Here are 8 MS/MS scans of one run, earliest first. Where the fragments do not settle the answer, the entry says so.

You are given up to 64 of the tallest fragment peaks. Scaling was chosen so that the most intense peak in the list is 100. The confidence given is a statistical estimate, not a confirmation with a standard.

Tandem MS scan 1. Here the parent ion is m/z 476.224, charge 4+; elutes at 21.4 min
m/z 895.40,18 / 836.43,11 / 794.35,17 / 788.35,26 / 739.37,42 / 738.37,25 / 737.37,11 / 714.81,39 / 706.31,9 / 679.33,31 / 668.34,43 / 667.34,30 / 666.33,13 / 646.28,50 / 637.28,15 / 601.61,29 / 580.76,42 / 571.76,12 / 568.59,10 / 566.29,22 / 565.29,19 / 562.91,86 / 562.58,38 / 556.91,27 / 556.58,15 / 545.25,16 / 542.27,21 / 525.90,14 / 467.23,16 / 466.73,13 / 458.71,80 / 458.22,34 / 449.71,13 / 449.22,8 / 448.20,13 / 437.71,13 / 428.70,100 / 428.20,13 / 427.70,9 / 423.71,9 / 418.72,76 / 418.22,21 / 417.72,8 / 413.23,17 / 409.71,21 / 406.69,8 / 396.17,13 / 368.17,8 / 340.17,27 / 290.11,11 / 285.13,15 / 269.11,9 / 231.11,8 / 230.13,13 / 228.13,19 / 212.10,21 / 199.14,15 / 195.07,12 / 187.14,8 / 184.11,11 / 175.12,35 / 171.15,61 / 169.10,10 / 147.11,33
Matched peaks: a2 = 171.15; y1 = 175.12; b2 = 199.14; y5²⁺ = 340.17; y7²⁺ = 448.20; y13³⁺ = 525.90; y4 = 542.27; y9²⁺ = 545.25; y14³⁺ = 568.59; y10-H2O²⁺ = 571.76; y10²⁺ = 580.76; y15³⁺ = 601.61; y11-H2O²⁺ = 637.28; y11²⁺ = 646.28; y5 = 679.33; y12-NH3²⁺ = 706.31; y12²⁺ = 714.81; y13²⁺ = 788.35; y6 = 794.35; y7 = 895.40
Interpretation: VVQFHMAGHTDHETHR (confidence 0.99)
Share of listed intensity explained: 33% | Measured neutral mass: 1900.867 Da | Order taken from the database: G8-H9, E13-H15

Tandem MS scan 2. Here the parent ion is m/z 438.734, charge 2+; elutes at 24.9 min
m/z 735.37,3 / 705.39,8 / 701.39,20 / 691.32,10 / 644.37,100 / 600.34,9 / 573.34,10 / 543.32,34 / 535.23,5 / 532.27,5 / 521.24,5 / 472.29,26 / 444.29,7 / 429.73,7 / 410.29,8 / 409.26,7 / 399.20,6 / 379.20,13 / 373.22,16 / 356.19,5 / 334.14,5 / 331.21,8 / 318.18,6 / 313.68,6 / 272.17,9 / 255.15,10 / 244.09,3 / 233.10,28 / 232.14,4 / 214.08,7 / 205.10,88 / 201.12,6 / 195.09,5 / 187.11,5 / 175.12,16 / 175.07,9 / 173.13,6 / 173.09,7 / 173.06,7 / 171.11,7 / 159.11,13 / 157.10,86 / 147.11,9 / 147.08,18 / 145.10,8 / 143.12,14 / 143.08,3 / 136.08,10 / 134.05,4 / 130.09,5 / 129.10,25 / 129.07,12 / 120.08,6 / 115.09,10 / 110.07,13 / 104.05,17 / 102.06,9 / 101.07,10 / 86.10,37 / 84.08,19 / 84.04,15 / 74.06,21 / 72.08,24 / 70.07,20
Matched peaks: immonium P = 70.07; immonium V = 72.08; a1 = 74.06; immonium M = 104.05; internal AV-CO = 143.12; internal TA-CO = 145.10; internal AV = 171.11; internal TA = 173.09; internal VT-CO = 173.13; y1 = 175.12; internal VT = 201.12; a2 = 205.10; b2 = 233.10; y2-NH3 = 255.15; y2 = 272.17; y6-H2O²⁺ = 313.68; b3 = 334.14; y3-NH3 = 356.19; y3 = 373.22; y7-H2O²⁺ = 379.20; p-H2O²⁺ = 429.73; y4 = 472.29; y5 = 543.32; y6 = 644.37
Interpretation: TMTAVTPR (confidence 0.99)
Share of listed intensity explained: 52% | Measured neutral mass: 875.453 Da | Order taken from the database: T1-M2

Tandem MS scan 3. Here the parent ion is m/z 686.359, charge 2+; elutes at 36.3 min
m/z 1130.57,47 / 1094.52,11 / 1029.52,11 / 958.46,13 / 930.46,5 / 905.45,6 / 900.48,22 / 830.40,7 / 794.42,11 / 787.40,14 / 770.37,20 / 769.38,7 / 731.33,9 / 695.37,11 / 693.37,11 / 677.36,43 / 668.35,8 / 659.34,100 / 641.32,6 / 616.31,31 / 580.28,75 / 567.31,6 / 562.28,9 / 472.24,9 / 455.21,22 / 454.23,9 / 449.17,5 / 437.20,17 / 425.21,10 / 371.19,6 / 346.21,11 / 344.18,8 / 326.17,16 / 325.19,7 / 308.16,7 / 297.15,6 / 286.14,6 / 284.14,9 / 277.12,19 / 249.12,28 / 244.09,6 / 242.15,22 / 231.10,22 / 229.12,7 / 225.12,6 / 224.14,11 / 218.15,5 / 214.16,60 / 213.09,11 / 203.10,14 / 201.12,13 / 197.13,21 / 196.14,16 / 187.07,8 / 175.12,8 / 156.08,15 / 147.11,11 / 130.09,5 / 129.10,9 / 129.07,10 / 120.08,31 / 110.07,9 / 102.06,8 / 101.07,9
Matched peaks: a1 = 101.07; immonium E = 102.06; internal GA = 129.07; y1-H2O = 129.10; y1-NH3 = 130.09; y1 = 147.11; internal EG = 187.07; y2-NH3 = 201.12; internal TE-CO = 203.10; internal TE-H2O = 213.09; a2 = 214.16; y2 = 218.15; b2-H2O = 224.14; b2-NH3 = 225.12; internal TE = 231.10; b2 = 242.15; b3-H2O = 325.19; b3-NH3 = 326.17; internal ITE = 344.18; y4 = 346.21; internal ELQ = 371.19; b4-H2O = 454.23; b4-NH3 = 455.21; b4 = 472.24; y6 = 562.28; b5-H2O = 567.31; y7-H2O = 641.32; y7 = 659.34; p-H2O²⁺ = 677.36; b6-H2O = 695.37; y8-H2O = 769.38; y8-NH3 = 770.37; y8 = 787.40; y9 = 900.48; y10 = 1029.52; y11 = 1130.57
Interpretation: QITELQPSEGAAK (confidence 0.99)
Share of listed intensity explained: 60% | Measured neutral mass: 1370.703 Da | Order taken from the database: Q1-I2, S8-E9, G10-A11

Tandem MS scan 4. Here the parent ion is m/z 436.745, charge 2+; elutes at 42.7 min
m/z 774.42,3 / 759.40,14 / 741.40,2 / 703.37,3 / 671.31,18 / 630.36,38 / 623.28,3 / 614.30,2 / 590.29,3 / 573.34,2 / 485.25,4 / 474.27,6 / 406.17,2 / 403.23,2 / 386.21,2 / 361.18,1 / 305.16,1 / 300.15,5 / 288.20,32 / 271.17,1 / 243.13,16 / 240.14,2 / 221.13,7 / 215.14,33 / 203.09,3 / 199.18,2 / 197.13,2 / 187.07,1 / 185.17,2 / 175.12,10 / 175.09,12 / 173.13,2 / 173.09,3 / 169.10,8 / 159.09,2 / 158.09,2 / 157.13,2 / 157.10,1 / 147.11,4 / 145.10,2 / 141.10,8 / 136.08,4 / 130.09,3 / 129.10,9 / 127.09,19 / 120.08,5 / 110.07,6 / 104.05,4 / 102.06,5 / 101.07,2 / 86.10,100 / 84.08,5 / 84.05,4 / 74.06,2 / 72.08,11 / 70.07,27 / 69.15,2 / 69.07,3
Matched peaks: immonium V = 72.08; immonium E-H2O = 84.05; immonium L/I = 86.10; immonium E = 102.06; internal GV-CO = 129.10; internal GV = 157.10; y1-NH3 = 158.09; y1 = 175.12; internal EG = 187.07; a2 = 215.14; b2 = 243.13; y2-NH3 = 271.17; y2 = 288.20; b3 = 300.15; y3-NH3 = 386.21; y3 = 403.23; y4 = 474.27; y5 = 573.34; y6 = 630.36; y7 = 759.40
Interpretation: IEGVADLR (confidence 0.99)
Share of listed intensity explained: 62% | Measured neutral mass: 871.475 Da | Order taken from the database: none

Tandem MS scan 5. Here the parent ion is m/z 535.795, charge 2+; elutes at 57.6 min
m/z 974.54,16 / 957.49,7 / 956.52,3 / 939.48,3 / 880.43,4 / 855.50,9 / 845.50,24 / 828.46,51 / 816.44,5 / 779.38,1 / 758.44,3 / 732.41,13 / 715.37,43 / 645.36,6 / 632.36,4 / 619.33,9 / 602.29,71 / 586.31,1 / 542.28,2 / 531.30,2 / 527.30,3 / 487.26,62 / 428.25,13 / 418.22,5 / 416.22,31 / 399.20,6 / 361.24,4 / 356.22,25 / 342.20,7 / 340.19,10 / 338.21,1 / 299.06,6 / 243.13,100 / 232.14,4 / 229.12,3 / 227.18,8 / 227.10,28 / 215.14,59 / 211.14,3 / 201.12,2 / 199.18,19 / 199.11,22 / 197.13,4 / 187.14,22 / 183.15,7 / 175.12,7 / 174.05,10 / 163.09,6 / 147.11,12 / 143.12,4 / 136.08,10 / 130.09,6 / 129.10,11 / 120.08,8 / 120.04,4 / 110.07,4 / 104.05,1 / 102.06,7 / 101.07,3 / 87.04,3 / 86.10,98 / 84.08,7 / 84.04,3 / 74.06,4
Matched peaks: immonium E-H2O = 84.04; immonium L/I = 86.10; immonium E = 102.06; y1 = 175.12; internal LL-CO = 199.18; internal LD-CO = 201.12; a2 = 215.14; internal LL = 227.18; internal LD = 229.12; y2 = 232.14; b2 = 243.13; b3-H2O = 338.21; internal LLD = 342.20; b3 = 356.22; y4-NH3 = 399.20; y4 = 416.22; y5 = 487.26; y6 = 602.29; y7 = 715.37; y8 = 828.46; y9-H2O = 939.48; y9 = 957.49
Interpretation: LELLDAPSGR (confidence 0.99)
Share of listed intensity explained: 66% | Measured neutral mass: 1069.575 Da | Order taken from the database: P7-S8

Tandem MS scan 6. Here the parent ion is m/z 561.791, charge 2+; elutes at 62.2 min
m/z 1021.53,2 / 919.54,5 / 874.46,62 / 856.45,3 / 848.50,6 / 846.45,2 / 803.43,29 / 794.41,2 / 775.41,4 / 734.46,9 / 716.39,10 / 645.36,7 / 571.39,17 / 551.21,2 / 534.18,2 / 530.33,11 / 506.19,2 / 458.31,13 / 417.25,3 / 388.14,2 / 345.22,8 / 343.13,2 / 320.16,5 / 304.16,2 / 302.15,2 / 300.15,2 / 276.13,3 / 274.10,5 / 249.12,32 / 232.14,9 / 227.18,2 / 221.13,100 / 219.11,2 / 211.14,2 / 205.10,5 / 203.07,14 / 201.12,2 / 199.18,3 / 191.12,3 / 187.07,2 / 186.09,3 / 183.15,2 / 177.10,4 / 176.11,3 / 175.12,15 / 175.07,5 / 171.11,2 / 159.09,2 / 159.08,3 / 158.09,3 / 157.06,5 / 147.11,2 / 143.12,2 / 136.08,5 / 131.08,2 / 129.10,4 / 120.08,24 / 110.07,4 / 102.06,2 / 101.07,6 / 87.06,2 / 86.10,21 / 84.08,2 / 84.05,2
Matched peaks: immonium E-H2O = 84.05; immonium L/I = 86.10; immonium E = 102.06; immonium F = 120.08; internal AS-CO = 131.08; y1-NH3 = 158.09; internal AS = 159.08; y1 = 175.12; internal AD = 187.07; internal FA-CO = 191.12; internal LL-CO = 199.18; internal FA = 219.11; a2 = 221.13; internal LL = 227.18; b2 = 249.12; internal ADL = 300.15; b3-H2O = 302.15; y2 = 304.16; b3 = 320.16; y3 = 417.25; y4 = 530.33; y5 = 645.36; y6 = 716.39; y7 = 803.43; y8-H2O = 856.45; y8 = 874.46; y9 = 1021.53
Interpretation: TFASADLLER (confidence 0.99)
Share of listed intensity explained: 68% | Measured neutral mass: 1121.567 Da | Order taken from the database: none
Likely interfering peptide: SDANYLIIGR/2 at m/z 561.30, with b2 = 203.07; y2 = 232.14; b3 = 274.10; y3 = 345.22; b4 = 388.14; y4 = 458.31; b5 = 551.21; y5 = 571.39; y6 = 734.46; y7 = 848.50; y8 = 919.54

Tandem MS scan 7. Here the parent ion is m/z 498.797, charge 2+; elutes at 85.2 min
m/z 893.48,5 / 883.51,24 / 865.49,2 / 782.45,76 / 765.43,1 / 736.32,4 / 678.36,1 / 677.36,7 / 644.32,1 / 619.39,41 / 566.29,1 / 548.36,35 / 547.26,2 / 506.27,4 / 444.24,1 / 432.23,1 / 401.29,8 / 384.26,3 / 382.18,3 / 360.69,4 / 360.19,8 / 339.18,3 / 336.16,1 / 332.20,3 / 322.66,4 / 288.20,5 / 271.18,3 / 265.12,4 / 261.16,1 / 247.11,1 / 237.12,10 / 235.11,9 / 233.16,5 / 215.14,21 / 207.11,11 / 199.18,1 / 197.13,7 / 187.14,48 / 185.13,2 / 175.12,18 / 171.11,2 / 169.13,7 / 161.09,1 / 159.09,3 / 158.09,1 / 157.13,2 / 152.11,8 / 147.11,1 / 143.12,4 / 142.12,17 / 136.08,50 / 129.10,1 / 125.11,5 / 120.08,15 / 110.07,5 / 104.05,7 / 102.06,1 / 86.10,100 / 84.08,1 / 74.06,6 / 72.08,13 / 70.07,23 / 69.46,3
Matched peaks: immonium T = 74.06; immonium L/I = 86.10; immonium F = 120.08; immonium Y = 136.08; y1-NH3 = 158.09; y1 = 175.12; a2 = 187.14; b2-H2O = 197.13; internal YA-CO = 207.11; b2 = 215.14; internal FL-CO = 233.16; internal YA = 235.11; internal TY-CO = 237.12; internal TY-H2O = 247.11; internal FL = 261.16; internal TY = 265.12; y2-NH3 = 271.18; y2 = 288.20; internal AFL = 332.20; internal TYA = 336.16; b3-H2O = 360.19; internal YAF = 382.18; y3-NH3 = 384.26; y3 = 401.29; y4 = 548.36; y5 = 619.39; y6-NH3 = 765.43; y6 = 782.45; y7-H2O = 865.49; y7 = 883.51
Interpretation: LTYAFLLR (confidence 0.99)
Share of listed intensity explained: 78% | Measured neutral mass: 995.579 Da | Order taken from the database: none

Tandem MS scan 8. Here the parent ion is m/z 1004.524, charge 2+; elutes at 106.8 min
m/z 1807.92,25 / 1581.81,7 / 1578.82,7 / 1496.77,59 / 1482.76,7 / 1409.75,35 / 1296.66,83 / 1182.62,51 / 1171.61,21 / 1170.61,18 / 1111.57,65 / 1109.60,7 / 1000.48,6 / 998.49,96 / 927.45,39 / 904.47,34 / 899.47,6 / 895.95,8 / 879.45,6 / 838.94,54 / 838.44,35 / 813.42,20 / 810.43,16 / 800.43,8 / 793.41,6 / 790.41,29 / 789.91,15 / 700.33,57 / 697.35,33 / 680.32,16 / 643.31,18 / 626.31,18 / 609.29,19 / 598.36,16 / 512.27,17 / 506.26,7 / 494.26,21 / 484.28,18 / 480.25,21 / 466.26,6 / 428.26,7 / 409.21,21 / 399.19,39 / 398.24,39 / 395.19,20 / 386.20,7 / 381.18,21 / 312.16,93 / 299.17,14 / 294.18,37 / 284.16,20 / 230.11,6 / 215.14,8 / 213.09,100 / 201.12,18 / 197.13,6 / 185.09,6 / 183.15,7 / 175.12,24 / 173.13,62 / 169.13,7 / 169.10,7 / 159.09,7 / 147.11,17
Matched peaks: y1 = 147.11; internal VP-CO = 169.13; a2 = 173.13; internal PD-CO = 185.09; internal VP = 197.13; b2 = 201.12; internal PD = 213.09; y2 = 294.18; internal LNA = 299.17; internal VPD = 312.16; internal SLNA = 386.20; b4-H2O = 395.19; internal PDVS = 399.19; y3 = 409.21; y4 = 480.25; a5 = 484.28; b5-H2O = 494.26; b5 = 512.27; internal PDVSLN = 626.31; y5 = 643.31; y6 = 700.33; y15-NH3²⁺ = 789.91; y7 = 813.42; b9-H2O = 879.45; y17-NH3²⁺ = 895.95; y17²⁺ = 904.47; y8 = 927.45; y9 = 998.49; y10 = 1111.57; y11 = 1182.62; y12 = 1296.66; y13 = 1409.75; y14 = 1496.77; y15-NH3 = 1578.82; b16-H2O = 1581.81; y17 = 1807.92
Interpretation: TVPDVSLNAIANLGYADFK (confidence 0.60); TVPDVSLNALANLGYADFK (confidence 0.35)
Mass alone cannot separate the I and L versions.
Measured neutral mass: 2007.033 Da

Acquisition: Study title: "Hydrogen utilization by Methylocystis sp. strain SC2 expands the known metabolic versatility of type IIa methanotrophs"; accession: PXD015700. The sample was taken from Methylocystis hydrogenophila. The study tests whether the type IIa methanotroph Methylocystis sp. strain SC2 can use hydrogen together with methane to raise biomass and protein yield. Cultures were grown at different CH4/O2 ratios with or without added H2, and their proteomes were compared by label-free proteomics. Sample details: strain: SC2; material: cells. The digesting enzyme was trypsin. The mass spectrometer used for acquisition was Q Exactive.